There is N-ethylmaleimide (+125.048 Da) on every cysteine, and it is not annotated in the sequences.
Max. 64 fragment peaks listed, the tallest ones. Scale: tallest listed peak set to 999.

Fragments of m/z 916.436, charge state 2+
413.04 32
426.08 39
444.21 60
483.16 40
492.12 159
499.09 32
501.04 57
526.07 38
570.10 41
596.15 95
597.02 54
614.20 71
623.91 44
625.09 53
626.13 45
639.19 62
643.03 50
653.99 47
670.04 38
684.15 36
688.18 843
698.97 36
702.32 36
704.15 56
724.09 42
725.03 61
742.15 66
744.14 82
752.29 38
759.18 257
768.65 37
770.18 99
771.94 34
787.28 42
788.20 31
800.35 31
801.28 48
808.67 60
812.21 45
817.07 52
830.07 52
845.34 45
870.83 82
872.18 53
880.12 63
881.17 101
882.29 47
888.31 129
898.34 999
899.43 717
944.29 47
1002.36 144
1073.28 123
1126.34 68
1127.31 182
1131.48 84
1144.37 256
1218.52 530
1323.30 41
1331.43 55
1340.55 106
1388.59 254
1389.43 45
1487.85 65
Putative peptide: NTEVGISENEAPVSTER - very strong, 99%
Modified residues: none
Molecular formula: C74H122N22O32
Backbone bonds with an ion: 10 of 16
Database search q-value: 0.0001
Order not shown by the fragments: N1-E3, P12-V13, S14-R17
What each peak is:
492.12  y_4
688.18  y_6
759.18  y_7
888.31  y_8
1002.36  y_9
1131.48  y_10
1218.52  y_11
1388.59  y_13
744.14  y_14++
444.21  b_4
501.04  b_5
614.20  b_6
944.29  b_9
1073.28  b_10
1144.37  b_11
1340.55  b_13
426.08  b_4-H2O
483.16  b_5-H2O
596.15  b_6-H2O
684.15  b_7-NH3
812.21  b_8-H2O
1126.34  b_11-H2O
1127.31  b_11-NH3
1389.43  y_13 isotope

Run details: The digesting enzyme was trypsin. The measurements used Orbitrap Fusion Lumos as the mass spectrometer and CID for fragmentation. Fragment tolerance: 0.5 m/z.